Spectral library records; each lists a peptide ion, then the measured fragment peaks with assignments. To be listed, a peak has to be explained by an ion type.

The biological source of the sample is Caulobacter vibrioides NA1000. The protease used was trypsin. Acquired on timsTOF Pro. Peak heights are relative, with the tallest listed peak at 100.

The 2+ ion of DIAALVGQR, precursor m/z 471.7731
201.124 2 a2
229.115 7 b2
270.179 3 internal-LVG
300.155 6 b3
303.177 3 y2
360.198 22 y3
459.266 12 y4
572.349 28 y5
643.389 45 y6
714.429 100 y7
Estimated confidence: confident

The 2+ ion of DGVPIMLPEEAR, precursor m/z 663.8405
246.153 6 y2
342.184 4 internal-PIM
601.296 20 y5
714.382 4 y6
726.376 2 b7
845.413 32 y7
958.505 3 y8
1055.551 100 y9
1154.635 3 y10
Estimated confidence: confident

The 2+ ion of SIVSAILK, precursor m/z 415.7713
242.184 4 y2-H2O
258.143 8 internal-VSA
260.194 8 y2
272.158 8 internal-SAI
371.229 23 internal-IVSA
373.282 11 y3
385.245 9 internal-SAIL
444.321 4 y4
513.333 2 y5-H2O
531.350 30 y5
630.418 100 y6
Estimated confidence: confident